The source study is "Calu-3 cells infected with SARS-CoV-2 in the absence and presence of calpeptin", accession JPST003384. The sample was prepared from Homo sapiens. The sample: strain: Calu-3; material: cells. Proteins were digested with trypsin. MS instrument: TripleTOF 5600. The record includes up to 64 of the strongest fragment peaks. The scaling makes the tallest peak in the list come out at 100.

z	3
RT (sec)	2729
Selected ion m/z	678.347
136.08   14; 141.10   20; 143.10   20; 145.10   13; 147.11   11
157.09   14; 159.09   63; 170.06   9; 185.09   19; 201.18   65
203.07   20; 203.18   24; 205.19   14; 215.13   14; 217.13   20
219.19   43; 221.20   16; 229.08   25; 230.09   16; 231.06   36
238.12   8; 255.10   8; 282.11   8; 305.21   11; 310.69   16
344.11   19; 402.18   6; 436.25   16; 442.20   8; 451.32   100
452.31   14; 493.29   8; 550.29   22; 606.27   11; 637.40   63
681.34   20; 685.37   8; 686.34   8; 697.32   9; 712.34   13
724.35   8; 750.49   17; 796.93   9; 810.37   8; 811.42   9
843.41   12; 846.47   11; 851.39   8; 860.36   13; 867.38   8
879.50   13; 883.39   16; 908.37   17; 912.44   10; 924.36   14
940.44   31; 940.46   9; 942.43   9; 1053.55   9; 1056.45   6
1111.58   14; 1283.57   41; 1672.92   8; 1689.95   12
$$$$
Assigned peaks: 159.09 = imm. W, 310.69 = y2-NH3 2+, 344.11 = b3, 451.32 = y1, 637.40 = y2, 750.49 = y3, 796.93 = y11 2+, 924.36 = b9-NH3, 1283.57 = b12, 1672.92 = y12-NH3, 1689.95 = y12
Sequences that fit:
* [Acetyl]-ADDPSAADRNVEIWK[iTRAQ8plex]: fairly high
Mods: acetylation on the N-terminus and an iTRAQ 8-plex tag on K15
Molecular formula: C81[13C]7H137N24[15N]O30
Calculated mass: 2032.0168 Da
Share of listed intensity explained: 31%
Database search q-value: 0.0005
Taxon: Homo sapiens